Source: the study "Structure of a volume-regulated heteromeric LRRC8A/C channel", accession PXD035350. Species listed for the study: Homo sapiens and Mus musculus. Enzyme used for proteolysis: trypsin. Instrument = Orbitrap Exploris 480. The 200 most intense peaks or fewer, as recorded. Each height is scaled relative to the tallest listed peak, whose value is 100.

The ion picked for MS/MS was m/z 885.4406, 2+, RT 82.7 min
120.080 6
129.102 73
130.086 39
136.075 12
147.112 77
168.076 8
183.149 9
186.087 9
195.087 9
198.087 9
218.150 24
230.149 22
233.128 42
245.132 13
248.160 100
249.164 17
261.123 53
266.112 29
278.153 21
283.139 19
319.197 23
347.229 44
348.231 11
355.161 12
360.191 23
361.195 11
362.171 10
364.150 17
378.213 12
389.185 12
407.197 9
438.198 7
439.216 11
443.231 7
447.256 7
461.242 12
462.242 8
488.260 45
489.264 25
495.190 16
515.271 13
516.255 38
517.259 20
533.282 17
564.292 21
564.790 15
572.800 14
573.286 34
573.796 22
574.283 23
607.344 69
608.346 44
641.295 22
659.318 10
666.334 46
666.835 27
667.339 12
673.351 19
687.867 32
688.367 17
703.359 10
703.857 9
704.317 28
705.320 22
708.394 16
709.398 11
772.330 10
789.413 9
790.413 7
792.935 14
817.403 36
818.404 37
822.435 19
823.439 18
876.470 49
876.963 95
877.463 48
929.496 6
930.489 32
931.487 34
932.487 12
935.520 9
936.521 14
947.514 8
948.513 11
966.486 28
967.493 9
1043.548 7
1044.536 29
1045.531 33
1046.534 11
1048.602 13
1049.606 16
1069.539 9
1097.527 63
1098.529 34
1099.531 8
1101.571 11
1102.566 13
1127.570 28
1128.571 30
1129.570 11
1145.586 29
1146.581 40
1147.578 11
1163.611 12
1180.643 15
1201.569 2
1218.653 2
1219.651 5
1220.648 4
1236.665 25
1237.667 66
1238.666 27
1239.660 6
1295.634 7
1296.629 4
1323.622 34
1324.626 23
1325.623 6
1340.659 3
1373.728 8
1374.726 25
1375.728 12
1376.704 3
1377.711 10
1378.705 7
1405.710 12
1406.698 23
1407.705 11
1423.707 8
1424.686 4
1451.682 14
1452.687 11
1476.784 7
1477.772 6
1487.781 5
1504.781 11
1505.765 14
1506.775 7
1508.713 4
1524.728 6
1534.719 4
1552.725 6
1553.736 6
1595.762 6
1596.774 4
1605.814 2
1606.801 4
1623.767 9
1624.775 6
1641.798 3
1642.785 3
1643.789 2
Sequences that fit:
1. [Gln->pyro-Glu]-QLVDIREEMPEQTAK, 99%
Modifications: cyclisation to pyroglutamate on the N-terminus; Intensity explained: 22%; Bond coverage: 7 of 14; Source protein: Intraflagellar transport protein 81 homolog (IFT81, Q8WYA0); Organism: Homo sapiens; Precursor neutral mass: 1768.867 Da
Ion assignments:
y1 +K 147.112
y2 +A 218.150
y3 +T 319.197
y4 +Q 447.256
y6 +PE 673.351
y11²⁺ 666.334
b4 439.216
b8 966.486
b9 +M 1097.527
b11 +PE 1323.622
b12 +Q 1451.682
b13 +T 1552.725
b14 +A 1623.767
y1-H2O 129.102
y1-NH3 130.086
b13-H2O 1534.719
a9 1069.539
a11 1295.634
a13 1524.728
a14 1595.762
y11²⁺ isotope 666.835
y11²⁺ 2nd isotope 667.339
b8 isotope 967.493
b9 isotope 1098.529
b9 2nd isotope 1099.531
a11 isotope 1296.629
b11 isotope 1324.626
b11 2nd isotope 1325.623
b12 isotope 1452.687
b13 isotope 1553.736
a14 isotope 1596.774
b14 isotope 1624.775
Likely co-fragmented peptide: QGPLHGMLINTPYVTK, charge 2, m/z 884.97; its peaks: b2 186.087, y2 248.160, b3 283.139, y3 347.229, b5 533.282, y5 607.344, y6 708.394, y7 822.435, y8 935.520, b9 947.514, y9 1048.602, y11 1236.665, y12 1373.728